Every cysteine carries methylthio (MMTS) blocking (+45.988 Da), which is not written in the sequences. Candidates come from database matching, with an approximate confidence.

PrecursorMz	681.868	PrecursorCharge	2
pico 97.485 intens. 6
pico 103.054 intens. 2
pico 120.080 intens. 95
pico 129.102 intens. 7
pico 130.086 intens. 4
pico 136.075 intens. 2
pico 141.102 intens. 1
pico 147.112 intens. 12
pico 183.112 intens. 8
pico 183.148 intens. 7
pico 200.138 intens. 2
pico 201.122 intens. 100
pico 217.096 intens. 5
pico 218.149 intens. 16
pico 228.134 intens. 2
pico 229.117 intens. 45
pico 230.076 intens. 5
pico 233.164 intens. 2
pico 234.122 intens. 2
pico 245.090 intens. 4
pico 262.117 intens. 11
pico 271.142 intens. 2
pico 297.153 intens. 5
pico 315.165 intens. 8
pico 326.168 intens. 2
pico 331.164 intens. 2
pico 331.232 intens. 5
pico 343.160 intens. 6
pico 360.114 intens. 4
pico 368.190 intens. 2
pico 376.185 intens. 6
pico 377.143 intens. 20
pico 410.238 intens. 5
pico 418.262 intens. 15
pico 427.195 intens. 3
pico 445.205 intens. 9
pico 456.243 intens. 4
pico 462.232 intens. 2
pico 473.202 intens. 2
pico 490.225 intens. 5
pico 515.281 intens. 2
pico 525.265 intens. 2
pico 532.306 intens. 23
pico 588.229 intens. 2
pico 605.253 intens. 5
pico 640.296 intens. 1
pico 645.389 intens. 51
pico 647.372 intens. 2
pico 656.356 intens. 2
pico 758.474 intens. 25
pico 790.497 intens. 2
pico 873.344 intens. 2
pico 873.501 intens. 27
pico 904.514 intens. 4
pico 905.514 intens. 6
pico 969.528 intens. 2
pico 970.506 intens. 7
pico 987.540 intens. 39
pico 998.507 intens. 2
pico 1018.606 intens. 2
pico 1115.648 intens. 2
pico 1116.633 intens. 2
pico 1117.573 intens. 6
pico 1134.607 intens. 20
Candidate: DLFNDILNSIAK
Est. probability: 99%
Modifications: none | Chemical formula: C61H99N15O20 | Intensity explained: 86% | Backbone bonds with an ion: 10 of 11 | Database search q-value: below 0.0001 | Source protein: ARF guanine-nucleotide exchange factor 2 (GEA2, P39993) | Residues: 855-866 | Taxon: Saccharomyces cerevisiae | Order not shown by the fragments: D1-L2
Peak identities:
pico 97.485 intens. 6 "?"
pico 103.054 intens. 2 "?"
pico 120.080 intens. 95 "immonium F"
pico 129.102 intens. 7 "y1-18"
pico 130.086 intens. 4 "y1-17"
pico 136.075 intens. 2 "?"
pico 141.102 intens. 1 "?"
pico 147.112 intens. 12 "y1"
pico 183.112 intens. 8 "?"
pico 183.148 intens. 7 "?"
pico 200.138 intens. 2 "y2-18"
pico 201.122 intens. 100 "a2"
pico 217.096 intens. 5 "?"
pico 218.149 intens. 16 "y2"
pico 228.134 intens. 2 "internal LN"
pico 229.117 intens. 45 "b2"
pico 230.076 intens. 5 "internal ND"
pico 233.164 intens. 2 "?"
pico 234.122 intens. 2 "internal FN-28"
pico 245.090 intens. 4 "?"
pico 262.117 intens. 11 "internal FN"
pico 271.142 intens. 2 "?"
pico 297.153 intens. 5 "internal LNS-18"
pico 315.165 intens. 8 "internal LNS"
pico 326.168 intens. 2 "?"
pico 331.164 intens. 2 "?"
pico 331.232 intens. 5 "y3"
pico 343.160 intens. 6 "internal NDI"
pico 360.114 intens. 4 "?"
pico 368.190 intens. 2 "?"
pico 376.185 intens. 6 "b3"
pico 377.143 intens. 20 "internal FND"
pico 410.238 intens. 5 "?"
pico 418.262 intens. 15 "y4"
pico 427.195 intens. 3 "?"
pico 445.205 intens. 9 "?"
pico 456.243 intens. 4 "internal NDIL"
pico 462.232 intens. 2 "a4"
pico 473.202 intens. 2 "b4-17"
pico 490.225 intens. 5 "b4"
pico 515.281 intens. 2 "y5-17"
pico 525.265 intens. 2 "?"
pico 532.306 intens. 23 "y5"
pico 588.229 intens. 2 "b5-17"
pico 605.253 intens. 5 "b5"
pico 640.296 intens. 1 "?"
pico 645.389 intens. 51 "y6"
pico 647.372 intens. 2 "?"
pico 656.356 intens. 2 "?"
pico 758.474 intens. 25 "y7"
pico 790.497 intens. 2 "?"
pico 873.344 intens. 2 "?"
pico 873.501 intens. 27 "y8"
pico 904.514 intens. 4 "?"
pico 905.514 intens. 6 "?"
pico 969.528 intens. 2 "y9-18"
pico 970.506 intens. 7 "y9-17"
pico 987.540 intens. 39 "y9"
pico 998.507 intens. 2 "?"
pico 1018.606 intens. 2 "?"
pico 1115.648 intens. 2 "?"
pico 1116.633 intens. 2 "?"
pico 1117.573 intens. 6 "y10-17"
pico 1134.607 intens. 20 "y10"

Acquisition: This one is from Saccharomyces cerevisiae. Sample details: material: whole cell lysate, affinity pulldown eluate; medium: YPD; time: mid-exponential phase. Proteolysis was carried out with trypsin. The instrument was Q Exactive.